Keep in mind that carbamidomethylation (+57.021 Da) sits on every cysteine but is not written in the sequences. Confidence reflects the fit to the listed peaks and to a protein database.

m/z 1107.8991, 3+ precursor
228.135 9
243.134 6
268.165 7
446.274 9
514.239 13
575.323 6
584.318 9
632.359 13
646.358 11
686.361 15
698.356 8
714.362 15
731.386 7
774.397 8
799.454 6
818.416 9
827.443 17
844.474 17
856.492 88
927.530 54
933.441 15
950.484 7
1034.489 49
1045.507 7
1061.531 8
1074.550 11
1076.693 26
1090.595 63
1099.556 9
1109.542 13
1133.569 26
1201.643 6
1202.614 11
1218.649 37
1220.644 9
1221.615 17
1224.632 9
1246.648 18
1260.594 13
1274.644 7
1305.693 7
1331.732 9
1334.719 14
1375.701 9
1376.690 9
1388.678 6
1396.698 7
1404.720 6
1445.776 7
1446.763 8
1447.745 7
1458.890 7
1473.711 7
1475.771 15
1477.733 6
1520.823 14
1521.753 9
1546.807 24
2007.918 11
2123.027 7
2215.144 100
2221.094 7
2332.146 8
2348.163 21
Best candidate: GLWNLFLPDEEYGAGLTNLQYAPLAEITGR
Probability correct: 90%
Not ruled out: none in contention
PTMs: none
Precursor mass error: +1.1 ppm
Share of listed intensity explained: 40%
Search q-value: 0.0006
Organism: Streptomyces rimosus
Measured neutral mass: 3320.675 Da
Annotated peaks:
y8	856.492
y10	1090.595
y9	927.530
y11	1218.649
y21²⁺	1133.569
y14	1546.807
b7	844.474
b7-NH3	827.443
b6-NH3	714.362
y6	646.358
y12	1331.732
y4	446.274
b5	584.318
b6	731.386
y13	1445.776
y5	575.323
y11-NH3	1201.643

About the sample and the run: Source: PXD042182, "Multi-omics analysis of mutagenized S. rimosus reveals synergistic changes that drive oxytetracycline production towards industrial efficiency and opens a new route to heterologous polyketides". Taxon: Streptomyces rimosus subsp. rimosus. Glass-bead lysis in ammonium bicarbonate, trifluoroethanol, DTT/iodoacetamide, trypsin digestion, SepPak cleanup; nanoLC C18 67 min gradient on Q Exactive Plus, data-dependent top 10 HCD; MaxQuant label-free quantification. Experimental condition: material: cells. Enzyme: trypsin. Fragments with a clear isotope pattern were recalculated as singly charged ions.